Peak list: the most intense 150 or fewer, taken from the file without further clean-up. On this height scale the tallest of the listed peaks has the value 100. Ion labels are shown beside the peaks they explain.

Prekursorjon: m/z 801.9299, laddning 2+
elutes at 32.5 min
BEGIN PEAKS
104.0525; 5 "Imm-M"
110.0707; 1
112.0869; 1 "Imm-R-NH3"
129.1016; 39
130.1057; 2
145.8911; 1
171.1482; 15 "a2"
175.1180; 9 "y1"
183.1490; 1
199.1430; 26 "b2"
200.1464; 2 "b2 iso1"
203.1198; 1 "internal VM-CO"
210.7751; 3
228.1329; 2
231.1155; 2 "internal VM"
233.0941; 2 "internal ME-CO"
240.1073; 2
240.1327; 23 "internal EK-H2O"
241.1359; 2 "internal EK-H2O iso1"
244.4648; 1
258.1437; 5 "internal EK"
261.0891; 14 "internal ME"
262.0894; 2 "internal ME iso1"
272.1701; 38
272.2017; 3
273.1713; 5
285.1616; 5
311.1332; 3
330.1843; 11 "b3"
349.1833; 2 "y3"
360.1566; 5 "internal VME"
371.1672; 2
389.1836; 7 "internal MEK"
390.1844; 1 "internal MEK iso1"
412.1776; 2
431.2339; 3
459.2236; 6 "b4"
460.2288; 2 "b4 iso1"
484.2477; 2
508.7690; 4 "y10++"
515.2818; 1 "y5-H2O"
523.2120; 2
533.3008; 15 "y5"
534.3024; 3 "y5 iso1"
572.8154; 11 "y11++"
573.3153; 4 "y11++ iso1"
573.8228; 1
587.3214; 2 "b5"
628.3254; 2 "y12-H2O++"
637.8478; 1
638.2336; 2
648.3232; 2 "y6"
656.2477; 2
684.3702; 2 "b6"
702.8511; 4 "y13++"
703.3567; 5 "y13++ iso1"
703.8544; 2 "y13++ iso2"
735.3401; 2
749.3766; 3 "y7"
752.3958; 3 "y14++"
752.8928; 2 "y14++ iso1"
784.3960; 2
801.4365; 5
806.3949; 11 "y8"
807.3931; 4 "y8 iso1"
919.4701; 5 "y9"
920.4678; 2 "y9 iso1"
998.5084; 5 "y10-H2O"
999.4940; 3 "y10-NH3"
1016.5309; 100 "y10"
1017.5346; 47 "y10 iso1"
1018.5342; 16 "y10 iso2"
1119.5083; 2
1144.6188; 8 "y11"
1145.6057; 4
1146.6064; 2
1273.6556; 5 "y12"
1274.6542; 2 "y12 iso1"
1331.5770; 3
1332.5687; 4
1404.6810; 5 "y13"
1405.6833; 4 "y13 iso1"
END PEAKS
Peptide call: VVMEKPLGTDLASSR
Reliability: confident
Modified residues: none
Calculated monoisotopic mass: 1601.8447 Da
Matched intensity: 74%
Bonds covered: 12 of 14
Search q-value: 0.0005
Neutral mass: 1601.845 Da
Order not shown by the fragments: L11-A12

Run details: For digestion, trypsin was used. Tandem mass spectra were obtained on Q Exactive HF-X.